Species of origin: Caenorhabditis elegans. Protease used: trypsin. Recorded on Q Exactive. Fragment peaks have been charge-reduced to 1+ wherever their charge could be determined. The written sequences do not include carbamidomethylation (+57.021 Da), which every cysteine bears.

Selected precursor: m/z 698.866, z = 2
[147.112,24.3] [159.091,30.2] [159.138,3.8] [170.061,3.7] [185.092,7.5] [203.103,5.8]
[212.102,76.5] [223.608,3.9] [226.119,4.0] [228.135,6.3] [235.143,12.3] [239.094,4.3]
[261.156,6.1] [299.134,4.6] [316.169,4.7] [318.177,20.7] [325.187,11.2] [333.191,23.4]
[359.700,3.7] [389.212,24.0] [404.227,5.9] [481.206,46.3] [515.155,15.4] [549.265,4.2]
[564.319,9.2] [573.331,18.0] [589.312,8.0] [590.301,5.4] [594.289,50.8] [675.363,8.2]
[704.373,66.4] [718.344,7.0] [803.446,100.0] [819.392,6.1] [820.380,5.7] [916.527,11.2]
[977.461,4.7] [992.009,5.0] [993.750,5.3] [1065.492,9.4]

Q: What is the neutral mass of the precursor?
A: From (m/z − 1.00728) × 2 we get 1395.717 Da.

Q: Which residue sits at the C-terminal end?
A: That is lysine (K).

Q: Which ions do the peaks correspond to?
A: y(1) 147.112; y(2) 261.156; y(3) 318.177; y(4) 389.212; y(6) 573.331; y(7) 704.373; y(8) 803.446; y(9) 916.527; y(11)(2+) 564.319; b(5) 481.206; b(6) 594.289; int. SP 185.092; int. PN 212.102; int. NI 228.135; int. SPN 299.134; int. MAL 316.169; int. PNI 325.187

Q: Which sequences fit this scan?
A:
- (pyro)-QASPNIVMALAGNK, probability 99%

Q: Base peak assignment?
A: Peak m/z 803.446 -> y(8): the last 8 residues (VMALAGNK), charge 1+.

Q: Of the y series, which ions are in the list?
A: y1, y2, y3, y4, y6, y7, y8, y9 and y11.